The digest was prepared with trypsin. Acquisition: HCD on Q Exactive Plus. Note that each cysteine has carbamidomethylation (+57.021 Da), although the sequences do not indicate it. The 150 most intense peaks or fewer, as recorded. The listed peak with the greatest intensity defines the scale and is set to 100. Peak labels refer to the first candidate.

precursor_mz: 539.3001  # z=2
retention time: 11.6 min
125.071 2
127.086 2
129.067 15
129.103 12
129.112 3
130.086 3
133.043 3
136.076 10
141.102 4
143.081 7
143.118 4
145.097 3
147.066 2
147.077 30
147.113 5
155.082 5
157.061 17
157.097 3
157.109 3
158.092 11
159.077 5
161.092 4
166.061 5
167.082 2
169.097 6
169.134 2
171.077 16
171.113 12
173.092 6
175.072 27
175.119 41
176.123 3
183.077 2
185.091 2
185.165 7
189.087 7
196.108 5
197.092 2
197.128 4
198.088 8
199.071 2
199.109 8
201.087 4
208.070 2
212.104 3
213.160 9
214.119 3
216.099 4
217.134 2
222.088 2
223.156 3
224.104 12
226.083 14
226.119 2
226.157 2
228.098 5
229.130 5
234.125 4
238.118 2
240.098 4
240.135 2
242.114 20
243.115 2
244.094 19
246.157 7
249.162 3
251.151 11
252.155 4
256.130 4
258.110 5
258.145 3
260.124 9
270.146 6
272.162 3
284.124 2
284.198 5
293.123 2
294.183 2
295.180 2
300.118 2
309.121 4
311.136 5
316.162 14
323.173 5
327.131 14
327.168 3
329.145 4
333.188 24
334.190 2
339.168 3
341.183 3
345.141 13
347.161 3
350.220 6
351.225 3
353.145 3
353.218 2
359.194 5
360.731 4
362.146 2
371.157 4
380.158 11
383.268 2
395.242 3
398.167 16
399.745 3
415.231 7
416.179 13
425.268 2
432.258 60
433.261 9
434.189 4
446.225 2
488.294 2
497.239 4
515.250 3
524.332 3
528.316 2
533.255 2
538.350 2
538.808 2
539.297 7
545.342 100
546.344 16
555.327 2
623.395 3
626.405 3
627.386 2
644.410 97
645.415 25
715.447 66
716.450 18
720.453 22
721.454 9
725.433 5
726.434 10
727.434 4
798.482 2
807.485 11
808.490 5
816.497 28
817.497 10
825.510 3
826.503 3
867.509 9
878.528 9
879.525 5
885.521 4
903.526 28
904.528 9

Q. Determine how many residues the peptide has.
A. The peptide is 11 residues long.

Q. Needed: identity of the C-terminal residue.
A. R, that is, arginine.

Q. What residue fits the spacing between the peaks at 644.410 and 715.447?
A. The gap amounts to 71.037; the matching residue is alanine (A) at residue mass 71.037.

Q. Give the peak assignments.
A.
143.118,AV-28 internal
145.097,TA-28 internal
147.077,a2
155.082,TA-18 internal
157.061,b2-18
157.109,y1-18
158.092,y1-17
159.077,SA internal
161.092,ST-28 internal
171.077,ST-18 internal
171.113,AV internal
173.092,TA internal
175.072,b2
175.119,y1
176.123,y1+i
185.165,VI-28 internal
189.087,ST internal
213.160,VI internal
229.130,y2-17
240.135,VSA-18 internal
242.114,STA-18 internal
243.115,STA-18 internal+i
244.094,b3-18
246.157,y2
258.145,VSA internal
260.124,STA internal
272.162,TAV internal
284.198,AVI internal
316.162,y3-17
333.188,y3
334.190,y3+i
345.141,b4-18
359.194,STAV internal
383.268,AVIV internal
399.745,y8-18^2
415.231,y4-17
416.179,b5-18
432.258,y4
433.261,y4+i
434.189,b5
515.250,b6-18
528.316,y5-17
533.255,b6
539.297,precursor^2
545.342,y5
546.344,y5+i
626.405,y6-18
627.386,y6-17
644.410,y6
645.415,y6+i
715.447,y7
716.450,y7+i
798.482,y8-18
816.497,y8
817.497,y8+i
885.521,y9-18
903.526,y9
904.528,y9+i

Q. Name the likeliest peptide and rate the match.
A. SSSTAVIVSAR (very strong, 99%)

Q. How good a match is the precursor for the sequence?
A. Calculation gives m/z 539.2986, hence an error of +2.8 ppm.